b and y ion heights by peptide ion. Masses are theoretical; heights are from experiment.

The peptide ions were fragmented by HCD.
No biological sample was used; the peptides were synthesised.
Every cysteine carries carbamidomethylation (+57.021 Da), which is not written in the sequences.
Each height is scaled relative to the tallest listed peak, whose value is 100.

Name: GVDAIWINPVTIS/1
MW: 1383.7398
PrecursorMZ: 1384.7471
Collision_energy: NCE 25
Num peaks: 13
343.161 23 b4
456.245 46 b5
516.303 61 y5
630.346 69 y6
642.325 90 b6
743.430 10 y7
755.409 100 b7
869.452 83 b8
929.509 29 y8
966.504 12 b9
1065.573 35 b10
1166.620 30 b11
1279.704 33 b12

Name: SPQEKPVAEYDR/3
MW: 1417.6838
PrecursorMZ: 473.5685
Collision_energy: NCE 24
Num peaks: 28
175.119 14 y1
185.092 41 b2
227.108 3 y3++
290.146 7 y2
291.630 2 y4++
313.151 4 b3
327.148 11 y5++
334.174 5 b6++
383.708 25 b7++
419.227 21 b8++
425.209 23 y7++
442.193 10 b4
453.209 43 y3
483.748 16 b9++
489.256 19 y8++
553.777 39 y9++
570.288 10 b5
582.252 39 y4
617.807 100 y10++
622.793 7 b11++
653.289 50 y5
666.333 19 y11++
667.341 4 b6
752.357 5 y6
766.409 7 b7
837.446 5 b8
849.410 17 y7
966.489 1 b9

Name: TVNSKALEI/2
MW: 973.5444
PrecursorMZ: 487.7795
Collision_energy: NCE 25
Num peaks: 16
132.102 21 y1
201.123 47 b2
261.145 3 y2
315.166 4 b3
357.711 1 b7++
387.721 1 y7++
422.232 4 b8++
437.256 2 y8++
530.293 2 b5
573.361 3 y5
601.330 3 b6
660.393 9 y6
714.414 9 b7
774.436 100 y7
843.457 20 b8
873.504 2 y8

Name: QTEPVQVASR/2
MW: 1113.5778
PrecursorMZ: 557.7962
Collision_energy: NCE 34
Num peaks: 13
175.119 12 y1
230.114 45 b2
262.151 6 y2
333.188 25 y3
359.156 5 b3
378.722 32 y7++
432.257 24 y4
443.243 1 y8++
560.315 45 y5
659.383 13 y6
756.436 100 y7
885.479 35 y8
986.527 6 y9

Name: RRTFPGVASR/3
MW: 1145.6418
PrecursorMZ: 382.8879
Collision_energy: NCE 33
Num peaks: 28
157.108 12 b2++
167.098 1 y3++
175.119 42 y1
207.632 23 b3++
216.632 2 y4++
262.151 13 y2
281.166 11 b4++
293.669 42 y6++
313.210 2 b2
329.693 4 b5++
333.188 67 y3
358.204 21 b6++
367.203 1 y7++
407.738 28 b7++
414.257 2 b3
432.257 30 y4
443.256 25 b8++
486.772 13 b9++
489.278 100 y5
495.778 31 y9++
561.326 2 b4
586.331 68 y6
658.378 1 b5
715.400 4 b6
733.399 11 y7
814.468 1 b7
834.447 6 y8
885.505 2 b8

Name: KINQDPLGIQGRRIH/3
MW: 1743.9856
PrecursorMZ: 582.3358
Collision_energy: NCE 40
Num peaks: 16
156.077 83 y1
242.186 3 b2
269.161 7 y2
425.262 2 y3
440.267 4 y7++
468.778 4 y8++
525.320 2 y9++
573.846 100 y10++
599.315 7 b5
631.360 3 y11++
695.389 3 y12++
696.367 1 b6
752.411 14 y13++
808.953 8 y14++
809.452 6 b7
1146.685 2 y10

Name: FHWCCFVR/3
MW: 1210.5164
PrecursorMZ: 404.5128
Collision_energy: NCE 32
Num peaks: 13
175.119 70 y1
274.187 98 y2
285.135 90 b2
291.147 3 y4++
316.126 3 b4++
421.256 100 y3
471.214 45 b3
532.731 1 y7++
581.286 41 y4
631.245 12 b4
741.317 6 y5
791.275 4 b5
927.396 2 y6

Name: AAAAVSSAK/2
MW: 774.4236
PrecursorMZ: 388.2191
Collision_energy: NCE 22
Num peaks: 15
143.081 49 b2
147.113 4 y1
214.119 17 b3
218.150 1 y2
246.145 1 y5++
285.156 6 b4
305.182 1 y3
317.182 10 y7++
352.701 6 y8++
384.224 1 b5
392.214 15 y4
491.282 30 y5
562.320 40 y6
633.357 100 y7
704.394 13 y8